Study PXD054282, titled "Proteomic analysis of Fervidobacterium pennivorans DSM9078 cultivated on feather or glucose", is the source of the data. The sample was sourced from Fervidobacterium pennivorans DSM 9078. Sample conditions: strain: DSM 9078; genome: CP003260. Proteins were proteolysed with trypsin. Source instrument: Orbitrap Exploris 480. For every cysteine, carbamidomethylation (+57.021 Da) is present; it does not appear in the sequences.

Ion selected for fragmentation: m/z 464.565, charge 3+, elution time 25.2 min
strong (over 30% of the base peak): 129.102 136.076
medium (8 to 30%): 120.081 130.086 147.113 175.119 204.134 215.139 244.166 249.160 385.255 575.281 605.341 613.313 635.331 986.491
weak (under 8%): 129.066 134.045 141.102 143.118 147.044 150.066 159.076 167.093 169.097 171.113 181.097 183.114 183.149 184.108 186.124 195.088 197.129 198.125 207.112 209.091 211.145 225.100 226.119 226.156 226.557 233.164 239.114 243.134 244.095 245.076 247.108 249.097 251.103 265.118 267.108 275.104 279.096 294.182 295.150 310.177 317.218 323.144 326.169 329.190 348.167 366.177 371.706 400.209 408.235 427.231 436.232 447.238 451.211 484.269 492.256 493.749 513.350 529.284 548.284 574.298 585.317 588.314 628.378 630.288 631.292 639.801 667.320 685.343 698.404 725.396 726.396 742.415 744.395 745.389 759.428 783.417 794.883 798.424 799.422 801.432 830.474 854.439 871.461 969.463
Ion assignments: y1 = 175.119 | y3 = 385.255 | y4 = 513.350 | y5 = 628.378 | y6 = 742.415 | y7 = 871.461 | y7^2+ = 436.232 | y8 = 986.491 | y8^2+ = 493.749 | y9^2+ = 575.281 | y10^2+ = 639.801 | b2 = 243.134 | y6-NH3 = 725.396 | y7-NH3 = 854.439 | y7-H2O^2+ = 427.231 | y8-NH3 = 969.463 | y10-NH3^2+ = 631.292 | a2 = 215.139 | Y immonium = 136.076
Shortlist:
#1 IEYDENDKPIR | 99%
Mods: none; Chemical formula: C60H94N16O22; Calculated monoisotopic mass: 1390.6729 Da; Matched intensity: 34%; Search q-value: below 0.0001; Stretches of unproven order: P9-I10